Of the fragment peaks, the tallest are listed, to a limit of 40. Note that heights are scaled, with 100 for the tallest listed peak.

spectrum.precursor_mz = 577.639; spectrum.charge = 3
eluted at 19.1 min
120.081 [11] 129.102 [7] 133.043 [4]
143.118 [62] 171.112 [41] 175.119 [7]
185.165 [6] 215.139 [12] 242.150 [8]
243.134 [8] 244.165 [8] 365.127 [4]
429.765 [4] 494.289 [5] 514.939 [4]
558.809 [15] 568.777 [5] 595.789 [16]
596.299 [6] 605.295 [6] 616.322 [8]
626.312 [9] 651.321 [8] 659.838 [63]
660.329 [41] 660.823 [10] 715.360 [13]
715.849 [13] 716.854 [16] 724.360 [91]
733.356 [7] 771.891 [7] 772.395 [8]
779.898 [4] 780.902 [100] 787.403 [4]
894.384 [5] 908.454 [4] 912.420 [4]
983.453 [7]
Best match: AVIESDEEQGRTLRK (0.99)
Modifications: none | Calculated monoisotopic mass: 1729.8959 Da | Share of listed intensity explained: 70% | Protein: Secernin-1 (Scrn1, Q9CZC8) | Residues: 356-370 | Organism: Mus musculus | Precursor neutral mass: 1729.895 Da | Residues the ladder does not order: A1-V2, Q9-K15
Fragment matches: 429.765: y7²⁺ | 494.289: y8²⁺ | 558.809: y9²⁺ | 616.322: y10²⁺ | 659.838: y11²⁺ | 724.360: y12²⁺ | 780.902: y13²⁺ | 171.112: b2 | 129.102: y1-H2O | 651.321: y11-NH3²⁺ | 715.360: y12-H2O²⁺ | 715.849: y12-NH3²⁺ | 771.891: y13-H2O²⁺ | 772.395: y13-NH3²⁺ | 143.118: a2 | 215.139: internal TL | 243.134: internal IE

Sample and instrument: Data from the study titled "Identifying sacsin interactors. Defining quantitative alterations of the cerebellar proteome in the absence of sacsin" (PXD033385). The study covers Homo sapiens and Mus musculus. Sample conditions: strain: C57BL/6; material: cerebellum; genotype: wild type; extract: whole tissue lysate (8 M urea); method: Orbitrap Exploris 480. Protease: trypsin. Dissociation method: HCD.